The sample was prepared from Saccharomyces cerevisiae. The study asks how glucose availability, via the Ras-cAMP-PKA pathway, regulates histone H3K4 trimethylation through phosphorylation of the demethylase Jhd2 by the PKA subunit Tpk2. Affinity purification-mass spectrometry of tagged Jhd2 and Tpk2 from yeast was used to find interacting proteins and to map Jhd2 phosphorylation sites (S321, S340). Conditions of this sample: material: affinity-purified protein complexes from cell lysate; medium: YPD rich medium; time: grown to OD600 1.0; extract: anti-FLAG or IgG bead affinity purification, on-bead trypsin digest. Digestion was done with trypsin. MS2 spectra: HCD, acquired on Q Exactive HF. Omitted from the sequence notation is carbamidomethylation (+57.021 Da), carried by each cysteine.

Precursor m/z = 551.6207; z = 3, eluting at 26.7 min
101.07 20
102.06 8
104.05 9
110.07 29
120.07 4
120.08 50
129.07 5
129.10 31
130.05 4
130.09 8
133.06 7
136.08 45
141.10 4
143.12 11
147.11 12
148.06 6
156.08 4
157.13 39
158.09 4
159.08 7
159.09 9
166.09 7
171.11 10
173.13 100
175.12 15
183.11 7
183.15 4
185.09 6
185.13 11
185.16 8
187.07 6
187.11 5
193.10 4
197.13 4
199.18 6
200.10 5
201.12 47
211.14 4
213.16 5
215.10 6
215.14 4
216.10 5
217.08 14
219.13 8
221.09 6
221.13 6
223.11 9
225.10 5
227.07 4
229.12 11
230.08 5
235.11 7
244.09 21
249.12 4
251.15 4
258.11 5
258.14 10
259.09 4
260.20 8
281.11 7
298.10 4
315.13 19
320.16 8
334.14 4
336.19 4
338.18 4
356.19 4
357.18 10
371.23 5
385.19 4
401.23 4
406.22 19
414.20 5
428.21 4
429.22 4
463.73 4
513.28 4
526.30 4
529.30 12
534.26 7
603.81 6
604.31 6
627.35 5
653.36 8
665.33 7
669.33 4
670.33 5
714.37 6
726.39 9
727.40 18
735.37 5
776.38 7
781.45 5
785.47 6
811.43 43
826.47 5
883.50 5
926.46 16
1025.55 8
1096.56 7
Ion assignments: 147.11: y1, 260.20: y2, 526.30: y4, 627.35: y5, 714.37: y6, 811.43: y7, 406.22: y7²⁺, 926.46: y8, 463.73: y8²⁺, 1096.56: y10, 670.33: y12²⁺, 201.12: b2, 727.40: b7, 129.10: y1-H2O, 130.09: y1-NH3, 371.23: y3-H2O, 603.81: y11-H2O²⁺, 183.11: b2-H2O, 173.13: a2, 315.13: int(DQA), 357.18: int(LDQ), 414.20: int(DQAV), 428.21: int(LDQA), 665.33: int(PSTHEI), 101.07: immonium Q, 102.06: immonium E, 110.07: immonium H, 604.31: y11-H2O²⁺ M+1
Peptide: SLLDQAVDPSTHEIK
Estimated probability: 99%
Next best: none found
Mods: none; Molecular formula: C71H117N19O26; Calculated mass: 1651.8417 Da; Precursor error: -0.9 ppm; Share of listed intensity explained: 44%; Backbone bonds with an ion: 10 of 14; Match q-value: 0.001; From protein: Ribosomal RNA-processing protein 12 (RRP12, Q12754); Protein's organism: Saccharomyces cerevisiae; Observed mass: 1651.840 Da